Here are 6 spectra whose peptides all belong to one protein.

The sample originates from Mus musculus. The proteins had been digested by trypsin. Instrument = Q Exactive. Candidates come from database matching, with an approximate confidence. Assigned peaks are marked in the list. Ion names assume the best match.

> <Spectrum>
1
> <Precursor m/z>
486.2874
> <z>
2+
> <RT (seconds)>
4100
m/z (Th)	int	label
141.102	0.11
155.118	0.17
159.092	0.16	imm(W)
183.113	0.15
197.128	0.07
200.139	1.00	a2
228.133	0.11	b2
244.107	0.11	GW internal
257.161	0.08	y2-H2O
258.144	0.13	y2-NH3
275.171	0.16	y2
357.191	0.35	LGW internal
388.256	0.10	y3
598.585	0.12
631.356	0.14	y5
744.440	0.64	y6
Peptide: NILGWLQK
Match probability: 99%

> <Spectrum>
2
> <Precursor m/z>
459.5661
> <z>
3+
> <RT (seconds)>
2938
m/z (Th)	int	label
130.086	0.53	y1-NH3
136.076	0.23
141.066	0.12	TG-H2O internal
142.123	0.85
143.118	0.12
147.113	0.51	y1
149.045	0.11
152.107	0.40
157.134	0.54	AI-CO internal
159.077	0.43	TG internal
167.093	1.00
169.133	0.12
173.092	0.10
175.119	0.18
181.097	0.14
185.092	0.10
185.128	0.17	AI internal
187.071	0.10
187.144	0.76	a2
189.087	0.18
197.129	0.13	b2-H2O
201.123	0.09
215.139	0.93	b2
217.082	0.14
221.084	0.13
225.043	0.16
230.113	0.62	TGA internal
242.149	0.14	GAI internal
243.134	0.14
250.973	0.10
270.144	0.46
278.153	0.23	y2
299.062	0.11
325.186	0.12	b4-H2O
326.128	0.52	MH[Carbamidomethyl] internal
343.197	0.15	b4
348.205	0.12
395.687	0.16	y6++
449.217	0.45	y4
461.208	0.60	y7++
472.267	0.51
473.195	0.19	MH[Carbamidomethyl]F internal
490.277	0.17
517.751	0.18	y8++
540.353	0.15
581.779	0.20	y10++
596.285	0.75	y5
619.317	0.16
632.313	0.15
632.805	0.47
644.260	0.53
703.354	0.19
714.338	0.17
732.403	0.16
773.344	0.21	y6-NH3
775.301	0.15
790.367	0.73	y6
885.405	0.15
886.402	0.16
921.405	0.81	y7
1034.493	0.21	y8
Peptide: LTGAIMH[Carbamidomethyl]FGNMK
Match probability: 90%

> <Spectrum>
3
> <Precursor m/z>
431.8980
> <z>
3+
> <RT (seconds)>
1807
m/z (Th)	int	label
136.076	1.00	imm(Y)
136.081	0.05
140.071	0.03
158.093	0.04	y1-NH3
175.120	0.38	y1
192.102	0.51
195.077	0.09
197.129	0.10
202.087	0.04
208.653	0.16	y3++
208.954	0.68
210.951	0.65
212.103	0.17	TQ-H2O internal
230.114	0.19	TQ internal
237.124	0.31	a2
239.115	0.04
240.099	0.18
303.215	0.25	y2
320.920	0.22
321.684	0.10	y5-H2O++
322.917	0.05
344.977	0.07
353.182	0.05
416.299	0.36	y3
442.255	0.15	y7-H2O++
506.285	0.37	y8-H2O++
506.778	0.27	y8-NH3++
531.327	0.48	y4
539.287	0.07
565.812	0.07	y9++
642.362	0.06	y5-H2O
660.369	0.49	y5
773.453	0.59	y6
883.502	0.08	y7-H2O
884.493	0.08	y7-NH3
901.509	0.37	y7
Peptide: YTQQLEDLKR
Match probability: 99%

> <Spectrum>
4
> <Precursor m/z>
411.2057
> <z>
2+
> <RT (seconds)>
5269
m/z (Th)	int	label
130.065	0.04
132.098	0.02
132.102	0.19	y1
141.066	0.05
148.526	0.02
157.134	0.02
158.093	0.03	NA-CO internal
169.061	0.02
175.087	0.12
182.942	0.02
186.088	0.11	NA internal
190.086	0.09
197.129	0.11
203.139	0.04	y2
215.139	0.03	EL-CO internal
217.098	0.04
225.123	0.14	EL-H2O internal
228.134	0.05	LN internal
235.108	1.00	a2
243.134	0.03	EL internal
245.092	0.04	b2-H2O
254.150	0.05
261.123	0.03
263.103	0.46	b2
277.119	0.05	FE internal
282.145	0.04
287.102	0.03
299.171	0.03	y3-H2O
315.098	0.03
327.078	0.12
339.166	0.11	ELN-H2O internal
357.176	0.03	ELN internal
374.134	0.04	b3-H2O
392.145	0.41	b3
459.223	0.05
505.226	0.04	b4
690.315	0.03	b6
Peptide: DFELNAL
Match probability: 95%

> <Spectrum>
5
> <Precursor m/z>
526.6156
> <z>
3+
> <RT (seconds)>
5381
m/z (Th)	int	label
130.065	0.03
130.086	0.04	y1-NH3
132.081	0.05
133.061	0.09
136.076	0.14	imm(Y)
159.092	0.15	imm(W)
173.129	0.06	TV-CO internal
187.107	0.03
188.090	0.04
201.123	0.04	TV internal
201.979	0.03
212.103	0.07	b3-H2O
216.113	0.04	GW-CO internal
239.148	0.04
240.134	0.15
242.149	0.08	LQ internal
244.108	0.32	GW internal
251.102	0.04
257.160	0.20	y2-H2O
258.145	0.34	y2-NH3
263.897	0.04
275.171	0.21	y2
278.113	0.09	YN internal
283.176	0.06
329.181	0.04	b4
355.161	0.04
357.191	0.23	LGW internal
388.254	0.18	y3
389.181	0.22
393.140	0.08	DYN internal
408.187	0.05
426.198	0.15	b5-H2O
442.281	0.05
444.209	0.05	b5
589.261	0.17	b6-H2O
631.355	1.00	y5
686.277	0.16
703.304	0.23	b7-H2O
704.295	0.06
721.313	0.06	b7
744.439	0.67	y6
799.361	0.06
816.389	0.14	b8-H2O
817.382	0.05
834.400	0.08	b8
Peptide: AGTVDYNILGWLQK
Match probability: 99%

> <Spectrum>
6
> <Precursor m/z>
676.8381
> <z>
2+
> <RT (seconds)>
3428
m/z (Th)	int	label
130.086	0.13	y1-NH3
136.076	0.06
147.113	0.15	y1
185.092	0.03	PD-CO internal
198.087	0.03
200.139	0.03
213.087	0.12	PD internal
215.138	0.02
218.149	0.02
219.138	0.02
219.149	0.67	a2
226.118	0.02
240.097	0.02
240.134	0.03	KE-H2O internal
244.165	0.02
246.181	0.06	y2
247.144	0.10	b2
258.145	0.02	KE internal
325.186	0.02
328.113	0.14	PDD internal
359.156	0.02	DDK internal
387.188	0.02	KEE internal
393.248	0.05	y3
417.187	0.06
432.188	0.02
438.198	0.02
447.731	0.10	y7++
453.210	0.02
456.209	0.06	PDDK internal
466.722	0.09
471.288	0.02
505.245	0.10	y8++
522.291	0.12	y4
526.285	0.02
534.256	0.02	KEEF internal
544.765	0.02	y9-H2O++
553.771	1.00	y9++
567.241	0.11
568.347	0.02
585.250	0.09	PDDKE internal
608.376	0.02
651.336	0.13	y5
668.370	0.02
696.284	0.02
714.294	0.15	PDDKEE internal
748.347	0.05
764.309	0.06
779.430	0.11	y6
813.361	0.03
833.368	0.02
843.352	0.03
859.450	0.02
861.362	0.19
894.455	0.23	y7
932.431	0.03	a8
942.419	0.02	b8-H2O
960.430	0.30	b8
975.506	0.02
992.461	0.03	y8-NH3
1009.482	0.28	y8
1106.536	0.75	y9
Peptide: FVPDDKEEFVK
Match probability: 99%

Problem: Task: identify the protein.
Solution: Myosin-7 (Myh7, Q91Z83).